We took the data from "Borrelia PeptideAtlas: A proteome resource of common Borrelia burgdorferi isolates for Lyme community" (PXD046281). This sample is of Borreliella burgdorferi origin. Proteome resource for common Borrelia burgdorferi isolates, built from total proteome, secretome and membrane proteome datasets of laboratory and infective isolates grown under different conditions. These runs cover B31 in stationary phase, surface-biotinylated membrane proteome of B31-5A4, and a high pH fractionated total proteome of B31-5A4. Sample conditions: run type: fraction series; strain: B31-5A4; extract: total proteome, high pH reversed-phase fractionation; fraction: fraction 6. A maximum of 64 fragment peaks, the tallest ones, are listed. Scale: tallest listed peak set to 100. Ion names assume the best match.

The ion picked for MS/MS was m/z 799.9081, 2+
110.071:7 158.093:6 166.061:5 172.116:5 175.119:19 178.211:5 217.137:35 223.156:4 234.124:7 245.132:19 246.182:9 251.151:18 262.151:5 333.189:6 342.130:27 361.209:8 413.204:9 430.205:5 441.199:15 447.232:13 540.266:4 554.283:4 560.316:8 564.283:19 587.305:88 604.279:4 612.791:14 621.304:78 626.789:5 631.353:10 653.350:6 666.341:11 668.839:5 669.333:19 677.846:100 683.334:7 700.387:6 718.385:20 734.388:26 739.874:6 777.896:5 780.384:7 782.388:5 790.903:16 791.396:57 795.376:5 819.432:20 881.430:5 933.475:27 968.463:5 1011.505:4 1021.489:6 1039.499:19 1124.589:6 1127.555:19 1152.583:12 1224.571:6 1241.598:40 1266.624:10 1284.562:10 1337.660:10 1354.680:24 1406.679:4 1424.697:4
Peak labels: y1 +R (175.119); y2 +S (262.151); y3 +A (333.189); y4 +N (447.232); y8 (1011.505); y10 +MV (1241.598); y10^2 (621.304); b9 (1152.583); b10 +N (1266.624); b11 +A (1337.660); b11^2 (669.333); b12 +S (1424.697); y1-17 (158.093); y4-17 (430.205); y10-17 (1224.571); y10-17^2 (612.791); b12-18 (1406.679); a9 (1124.589); p-18^2 (790.903); p-17^2 (791.396)
Best candidate: [Acetyl]-TLTMVS[Phospho]KLRNASR, leaning or [Acetyl]-TLT[Phospho]MVSKLRNASR, doubtful or [Acetyl]-T[Phospho]LTMVSKLRNASR, doubtful
Neutral mass: 1597.802 Da